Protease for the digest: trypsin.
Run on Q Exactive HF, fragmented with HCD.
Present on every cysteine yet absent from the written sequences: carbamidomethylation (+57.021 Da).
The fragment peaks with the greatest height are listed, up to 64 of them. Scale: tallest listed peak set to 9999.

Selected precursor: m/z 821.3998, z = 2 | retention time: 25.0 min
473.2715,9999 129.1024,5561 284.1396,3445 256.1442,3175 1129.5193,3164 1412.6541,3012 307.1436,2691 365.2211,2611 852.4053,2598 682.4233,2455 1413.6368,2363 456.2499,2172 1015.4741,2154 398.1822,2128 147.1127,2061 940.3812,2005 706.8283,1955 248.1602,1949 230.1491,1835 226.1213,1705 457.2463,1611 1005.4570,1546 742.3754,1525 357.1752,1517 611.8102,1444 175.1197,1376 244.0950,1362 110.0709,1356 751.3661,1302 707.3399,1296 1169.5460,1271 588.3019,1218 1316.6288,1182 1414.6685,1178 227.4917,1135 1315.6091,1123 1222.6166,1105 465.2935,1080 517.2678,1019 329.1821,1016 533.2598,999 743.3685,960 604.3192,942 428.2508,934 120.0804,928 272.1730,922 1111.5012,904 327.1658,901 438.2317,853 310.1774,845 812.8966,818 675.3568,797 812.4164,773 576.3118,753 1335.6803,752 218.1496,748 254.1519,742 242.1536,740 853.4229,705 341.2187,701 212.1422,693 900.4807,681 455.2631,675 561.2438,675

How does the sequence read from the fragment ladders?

The precursor is at m/z 821.3998, its charge is 2+, and its neutral mass is 1640.785 Da.

y ladder from the C-terminus, baseline water + proton = 19.018:
y1 147.1127: +128.0949 = K
y2 248.1602: +101.0475 = T
y4 473.2715: +225.1113 = a gap consistent with P + Q
y5 588.3019: +115.0304 = D
y6 751.3661: +163.0642 = Y
y7 852.4053: +101.0392 = T
y8 1015.4741: +163.0688 = Y
y9 1129.5193: +114.0452 = N
y10 1315.6091: +186.0898 = W
y11 1412.6541: +97.0450 = P
Beyond the last y ion, up to the whole peptide (MH+): 229.14 = a gap consistent with K + T

Combined: <gap 229.14>PWNYTYD<gap 225.1113>TK. These steps give only the mass of each gap.

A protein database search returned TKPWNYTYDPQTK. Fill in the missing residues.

TK weighs 229.143, for the gap of 229.14.
PQ weighs 225.111, for the gap of 225.1113.
The whole peptide comes to 1640.783 Da, against 1640.785 measured.

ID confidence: almost certain
Ion assignments:
473.2715  y4
129.1024  y1-H2O
1129.5193  y9
1412.6541  y11
852.4053  y7
456.2499  y4-NH3
1015.4741  y8
398.1822  internal PWN
147.1127  y1
706.8283  y11(2+)
248.1602  y2
230.1491  b2
751.3661  y6
1169.5460  b9
588.3019  y5
1315.6091  y10
1111.5012  y9-H2O
327.1658  internal PQT
310.1774  b3-NH3
812.8966  precursor-NH3(2+)
212.1422  b2-H2O
455.2631  y4-H2O
561.2438  internal PWNY